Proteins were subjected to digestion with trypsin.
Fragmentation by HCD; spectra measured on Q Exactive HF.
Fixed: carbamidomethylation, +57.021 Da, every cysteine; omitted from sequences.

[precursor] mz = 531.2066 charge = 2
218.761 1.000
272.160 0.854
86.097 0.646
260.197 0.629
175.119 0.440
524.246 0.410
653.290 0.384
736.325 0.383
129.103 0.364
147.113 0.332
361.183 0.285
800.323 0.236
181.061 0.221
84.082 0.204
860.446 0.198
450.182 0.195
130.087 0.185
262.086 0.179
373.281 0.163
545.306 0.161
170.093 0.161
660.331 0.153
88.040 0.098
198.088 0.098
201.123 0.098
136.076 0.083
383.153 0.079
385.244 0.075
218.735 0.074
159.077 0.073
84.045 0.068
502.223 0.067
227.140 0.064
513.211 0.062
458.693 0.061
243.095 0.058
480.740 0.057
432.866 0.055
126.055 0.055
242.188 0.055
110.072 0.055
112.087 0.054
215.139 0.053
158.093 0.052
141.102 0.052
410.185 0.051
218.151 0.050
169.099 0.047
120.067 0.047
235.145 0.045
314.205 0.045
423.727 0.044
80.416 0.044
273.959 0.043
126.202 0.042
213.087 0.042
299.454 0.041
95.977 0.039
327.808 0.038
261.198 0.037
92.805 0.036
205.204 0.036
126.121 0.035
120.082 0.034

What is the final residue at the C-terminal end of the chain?
Arginine, R.

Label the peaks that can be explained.
175.119: y_1 +R | 361.183: y_3 +GE | 524.246: y_4 +Y | 653.290: y_5 +E | 800.323: y_6 +M[Oxidation] | 262.086: b_2 +NM[Oxidation] | 158.093: y_1-NH3 | 736.325: y_6-CH4SO | 198.088: b_2-CH4SO | 84.045: E-H2O immonium | 112.087: R-NH3 immonium | 136.076: Y immonium

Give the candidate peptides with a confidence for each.
1. NM[Oxidation]M[Oxidation]EYGER - 99%

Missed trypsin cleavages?
None were missed.